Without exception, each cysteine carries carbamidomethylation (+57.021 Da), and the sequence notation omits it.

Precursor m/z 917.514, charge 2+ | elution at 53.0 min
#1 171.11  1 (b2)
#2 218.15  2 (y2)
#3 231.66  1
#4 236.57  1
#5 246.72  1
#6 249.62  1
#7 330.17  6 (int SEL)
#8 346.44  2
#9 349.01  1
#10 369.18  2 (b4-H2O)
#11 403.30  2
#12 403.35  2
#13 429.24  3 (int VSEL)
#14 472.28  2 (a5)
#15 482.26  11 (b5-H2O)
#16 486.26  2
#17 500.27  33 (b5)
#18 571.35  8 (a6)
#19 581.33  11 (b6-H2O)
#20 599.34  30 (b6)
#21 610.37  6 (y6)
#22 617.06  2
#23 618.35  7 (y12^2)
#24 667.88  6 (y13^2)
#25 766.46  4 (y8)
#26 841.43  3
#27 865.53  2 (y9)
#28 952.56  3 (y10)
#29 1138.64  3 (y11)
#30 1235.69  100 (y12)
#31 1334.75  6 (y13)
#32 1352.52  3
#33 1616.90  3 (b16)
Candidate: AVSELVPWSVGVGHVVAK
Certainty: 99%
Theoretical neutral mass: 1833.0149 Da; From protein: Protocadherin alpha-4 (PCDHA4, Q9UN74); Location: 576-593; Neutral mass: 1833.013 Da; Stretches of unproven order: A1-V2, S3-L5, G11-V12, G13-V16, A17-K18

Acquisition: The biological material was derived from Homo sapiens. MS/MS fragmentation: HCD.